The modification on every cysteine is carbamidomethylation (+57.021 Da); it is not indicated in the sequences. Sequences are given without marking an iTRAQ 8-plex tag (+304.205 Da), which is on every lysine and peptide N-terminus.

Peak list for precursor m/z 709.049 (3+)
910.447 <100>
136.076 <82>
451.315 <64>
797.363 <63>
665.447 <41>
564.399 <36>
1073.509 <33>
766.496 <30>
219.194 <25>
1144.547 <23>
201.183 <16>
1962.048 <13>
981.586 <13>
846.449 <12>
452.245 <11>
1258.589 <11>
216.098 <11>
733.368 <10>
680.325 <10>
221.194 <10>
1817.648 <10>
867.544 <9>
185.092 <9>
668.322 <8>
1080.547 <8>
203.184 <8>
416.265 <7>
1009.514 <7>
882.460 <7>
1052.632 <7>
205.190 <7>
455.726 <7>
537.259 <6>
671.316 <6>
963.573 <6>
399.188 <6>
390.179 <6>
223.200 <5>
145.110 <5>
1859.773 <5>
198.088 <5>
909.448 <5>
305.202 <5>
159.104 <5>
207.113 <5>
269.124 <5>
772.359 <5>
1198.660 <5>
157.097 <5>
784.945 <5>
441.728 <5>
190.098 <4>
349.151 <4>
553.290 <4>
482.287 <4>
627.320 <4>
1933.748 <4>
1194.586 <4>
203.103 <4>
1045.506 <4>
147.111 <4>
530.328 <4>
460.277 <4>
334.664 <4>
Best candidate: M(+15.99)TDEIYANTTTIK
Confidence: 0.99
Modifications: oxidation on M1; Formula: C78[13C]14H153N21[15N]2O31S; Residues whose order the peaks leave open: none
Identified fragments: 136.076 immonium Y | 185.092 TT-H2O internal | 198.088 NT-H2O internal | 203.103 TT internal | 216.098 NT internal | 349.151 YAN internal | 451.315 y1 | 452.245 b1 | 482.287 y6-H2O²⁺ | 553.290 b2 | 564.399 y2 | 665.447 y3 | 668.322 b3 | 733.368 b4-CH4SO | 766.496 y4 | 797.363 b4 | 846.449 b5-CH4SO | 867.544 y5 | 882.460 a5 | 910.447 b5 | 963.573 y6-H2O | 981.586 y6 | 1009.514 b6-CH4SO | 1045.506 a6 | 1052.632 y7 | 1073.509 b6 | 1080.547 b7-CH4SO | 1144.547 b7 | 1194.586 b8-CH4SO | 1198.660 y8-NH3 | 1258.589 b8

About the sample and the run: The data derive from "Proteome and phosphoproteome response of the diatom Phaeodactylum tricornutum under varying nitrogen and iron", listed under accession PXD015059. The sample comes from Phaeodactylum tricornutum. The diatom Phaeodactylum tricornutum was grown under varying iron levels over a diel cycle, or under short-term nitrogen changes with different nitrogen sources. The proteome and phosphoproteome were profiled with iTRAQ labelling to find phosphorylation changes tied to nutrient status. Sample conditions: material: cells; fraction: fraction 2. Analysis was carried out on LTQ Orbitrap Velos.